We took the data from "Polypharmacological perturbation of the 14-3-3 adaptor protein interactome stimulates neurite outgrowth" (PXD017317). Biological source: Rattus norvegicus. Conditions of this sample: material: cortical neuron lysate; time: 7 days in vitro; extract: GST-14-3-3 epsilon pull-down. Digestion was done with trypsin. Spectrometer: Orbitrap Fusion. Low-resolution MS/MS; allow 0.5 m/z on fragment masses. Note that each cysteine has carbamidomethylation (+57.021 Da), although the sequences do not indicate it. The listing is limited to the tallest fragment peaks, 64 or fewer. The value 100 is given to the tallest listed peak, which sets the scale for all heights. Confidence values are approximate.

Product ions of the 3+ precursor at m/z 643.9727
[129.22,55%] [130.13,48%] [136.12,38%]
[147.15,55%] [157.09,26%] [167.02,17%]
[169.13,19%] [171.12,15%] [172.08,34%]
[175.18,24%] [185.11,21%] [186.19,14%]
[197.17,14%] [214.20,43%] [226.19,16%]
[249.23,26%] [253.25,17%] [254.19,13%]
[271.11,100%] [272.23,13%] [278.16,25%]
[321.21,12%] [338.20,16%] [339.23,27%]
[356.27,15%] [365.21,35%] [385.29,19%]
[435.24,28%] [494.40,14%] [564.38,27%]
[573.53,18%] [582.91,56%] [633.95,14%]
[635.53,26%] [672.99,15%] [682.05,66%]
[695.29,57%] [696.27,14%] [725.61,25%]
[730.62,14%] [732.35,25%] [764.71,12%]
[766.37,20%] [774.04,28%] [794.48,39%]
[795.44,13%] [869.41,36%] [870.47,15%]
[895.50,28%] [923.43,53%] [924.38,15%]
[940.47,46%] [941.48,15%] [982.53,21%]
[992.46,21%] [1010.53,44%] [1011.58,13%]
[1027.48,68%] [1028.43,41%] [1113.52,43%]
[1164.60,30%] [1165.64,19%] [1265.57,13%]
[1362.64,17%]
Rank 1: VNGLPSPTHSAHCSFYR, probability 0.99
Formula: C84H124N26O25S | Monoisotopic mass: 1928.8952 Da | Error: +0.6 ppm | Explained intensity: 50% | Bonds covered: 13 of 16 | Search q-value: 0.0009
Identified fragments: 175.18 y1+, 338.20 y2+, 732.35 y5+, 869.41 y6+, 435.24 y6++, 940.47 y7+, 1027.48 y8+, 1164.60 y9+, 582.91 y9++, 1265.57 y10+, 1362.64 y11+, 682.05 y11++, 725.61 y12++, 774.04 y13++, 214.20 b2+, 271.11 b3+, 766.37 b8+, 321.21 y2-NH3+, 923.43 y7-NH3+, 672.99 y11-H2O++, 197.17 b2-NH3+, 253.25 b3-H2O+, 356.27 a4+, 136.12 Y immonium, 870.47 y6+ isotope, 924.38 y7-NH3+ isotope, 941.48 y7+ isotope, 1028.43 y8+ isotope, 1165.64 y9+ isotope